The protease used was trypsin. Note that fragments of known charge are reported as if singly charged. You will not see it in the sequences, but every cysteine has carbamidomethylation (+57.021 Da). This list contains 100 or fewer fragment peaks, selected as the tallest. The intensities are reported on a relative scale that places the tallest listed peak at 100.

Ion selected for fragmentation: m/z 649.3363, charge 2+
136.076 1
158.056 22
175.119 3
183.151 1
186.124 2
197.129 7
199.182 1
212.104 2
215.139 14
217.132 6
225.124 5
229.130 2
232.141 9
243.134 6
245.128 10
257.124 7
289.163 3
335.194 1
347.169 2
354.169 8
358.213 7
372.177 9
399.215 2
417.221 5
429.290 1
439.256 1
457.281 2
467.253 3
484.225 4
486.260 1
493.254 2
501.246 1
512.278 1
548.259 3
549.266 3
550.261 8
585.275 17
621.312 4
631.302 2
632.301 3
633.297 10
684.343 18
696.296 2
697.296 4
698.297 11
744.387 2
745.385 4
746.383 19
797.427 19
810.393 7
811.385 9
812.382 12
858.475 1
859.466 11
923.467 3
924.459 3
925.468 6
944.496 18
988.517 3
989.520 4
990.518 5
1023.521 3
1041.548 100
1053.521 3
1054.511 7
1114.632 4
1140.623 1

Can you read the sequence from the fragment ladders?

The precursor is at m/z 649.3363, its charge is 2+, and its neutral mass is 1296.658 Da.

In the y series, reading runs from the C-terminus and begins at water plus a proton (19.018):
y1 175.119: +156.101 = R
y2 232.141: +57.022 = G
y3 347.169: +115.028 = D
y4 484.225: +137.056 = H
y5 585.275: +101.050 = T
y6 684.343: +99.068 = V
y7 797.427: +113.084 = L/I
y8 944.496: +147.069 = F
y9 1041.548: +97.052 = P
y10 1140.623: +99.075 = V
From the last y ion to the whole peptide (MH+): 157.04 = N with the terminal +43.01

Here is the b series, read from the N-terminus and starting from a proton (1.007):
b1 158.056: +157.049 = N with the terminal +43.01
b2 257.124: +99.068 = V
b4 501.246: +244.122 = a gap consistent with F + P, or L/I + M

The matched peptide reads (carb)-NVPFLVTHDGR and has a calculated mass of 1296.657 Da. The steps do not tell L from I, so the letters chosen there are not shown by the ladders.

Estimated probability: 0.90
Marked peaks: 175.119 [y1 +R]; 232.141 [y2 +G]; 347.169 [y3 +D]; 484.225 [y4 +H]; 585.275 [y5 +T]; 684.343 [y6 +V]; 797.427 [y7 +L]; 399.215 [y7++]; 944.496 [y8 +F]; 1041.548 [y9 +P]; 1140.623 [y10 +V]; 158.056 [b1 +(carb)-N]; 257.124 [b2 +V]; 501.246 [b4 +PF]; 512.278 [y9-H2O++]; 467.253 [b8-H2O++]; 229.130 [a2]; 197.129 [int VP]; 217.132 [int PF-CO]; 245.128 [int PF]; 358.213 [int PFL]; 457.281 [int VPFL]